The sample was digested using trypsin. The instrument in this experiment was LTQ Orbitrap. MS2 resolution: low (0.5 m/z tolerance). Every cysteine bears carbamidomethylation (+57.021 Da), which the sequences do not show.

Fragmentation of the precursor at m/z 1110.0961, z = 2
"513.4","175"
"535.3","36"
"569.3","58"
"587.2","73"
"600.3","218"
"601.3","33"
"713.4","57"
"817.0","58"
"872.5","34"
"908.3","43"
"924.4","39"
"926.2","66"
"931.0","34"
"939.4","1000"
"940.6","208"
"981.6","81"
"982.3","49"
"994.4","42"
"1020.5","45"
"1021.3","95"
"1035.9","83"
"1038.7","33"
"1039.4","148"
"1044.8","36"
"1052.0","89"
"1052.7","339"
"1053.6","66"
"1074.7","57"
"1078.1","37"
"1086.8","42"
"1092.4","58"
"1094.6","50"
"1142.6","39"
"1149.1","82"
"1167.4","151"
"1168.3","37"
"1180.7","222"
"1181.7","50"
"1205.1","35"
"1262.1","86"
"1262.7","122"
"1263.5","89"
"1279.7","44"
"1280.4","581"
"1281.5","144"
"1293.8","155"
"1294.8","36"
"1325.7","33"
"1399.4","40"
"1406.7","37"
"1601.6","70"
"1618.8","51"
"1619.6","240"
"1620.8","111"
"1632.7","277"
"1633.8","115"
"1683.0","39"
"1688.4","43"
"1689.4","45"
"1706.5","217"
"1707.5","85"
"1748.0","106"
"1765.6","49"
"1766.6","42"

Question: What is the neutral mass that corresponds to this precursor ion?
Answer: With 1.00728 as the proton mass, (m/z − 1.00728) × 2 = 2218.178 Da.

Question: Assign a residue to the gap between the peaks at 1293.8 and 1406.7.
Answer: Gap 112.9: leucine or isoleucine (L/I), residue mass 113.1.

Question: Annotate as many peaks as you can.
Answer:
939.4 → y9
1280.4 → b12
1052.7 → y10 or y20++
1632.7 → y15
1619.6 → b15
1180.7 → y11
600.3 → y6
940.6 → y9 13C
513.4 → y5
1293.8 → y12
1167.4 → b11
1039.4 → b10
1281.5 → b12 13C
1262.7 → b12-H2O
1633.8 → y15 13C
1620.8 → b15 13C
1748.0 → y16
1021.3 → b10-H2O
981.6 → y18++
587.2 → b6
926.2 → b9
817.0 → y15++
569.3 → b6-H2O
713.4 → y7
1181.7 → y11 13C
908.3 → b9-H2O
1168.3 → b11 13C
1406.7 → y13
1294.8 → y12 13C
931.0 → y17++
601.3 → y6 13C

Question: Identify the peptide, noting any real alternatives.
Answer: DAATLDPELLQLPELSPGALR [0.99]

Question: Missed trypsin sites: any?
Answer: No.

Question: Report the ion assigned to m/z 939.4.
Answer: The annotation at m/z 939.4 is y9, which stands for the last 9 residues (PELSPGALR), charge 1+.

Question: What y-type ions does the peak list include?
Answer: y5, y6, y7, y9, y11, y12, y13, y15, y16, y17 and y18.